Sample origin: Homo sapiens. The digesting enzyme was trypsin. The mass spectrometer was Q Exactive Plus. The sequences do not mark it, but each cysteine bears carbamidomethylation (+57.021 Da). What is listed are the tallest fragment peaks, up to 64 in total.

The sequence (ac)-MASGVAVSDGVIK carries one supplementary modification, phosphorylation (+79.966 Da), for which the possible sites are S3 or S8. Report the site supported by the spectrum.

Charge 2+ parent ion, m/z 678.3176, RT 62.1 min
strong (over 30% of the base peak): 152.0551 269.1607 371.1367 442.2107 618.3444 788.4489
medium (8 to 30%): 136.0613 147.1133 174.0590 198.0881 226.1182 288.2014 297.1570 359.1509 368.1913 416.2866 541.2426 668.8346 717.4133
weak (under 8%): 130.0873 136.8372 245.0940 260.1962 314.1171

The location is S3: (ac)-MAS(ph)GVAVSDGVIK. Modification at S3 explains y(6) at 618.3444, y(7) at 717.4133 and y(8) at 788.4489; modification at S8 does not.

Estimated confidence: 99%
Matched peaks: y(1) at 147.1133 | y(2) at 260.1962 | y(4) at 416.2866 | y(6) at 618.3444 | y(7) at 717.4133 | y(8) at 788.4489 | b(1) at 174.0590 | b(2) at 245.0940 | y(1)-NH3 at 130.0873 | b(3)-H3PO4 at 314.1171 | b(4)-H3PO4 at 371.1367 | b(6)-H3PO4 at 541.2426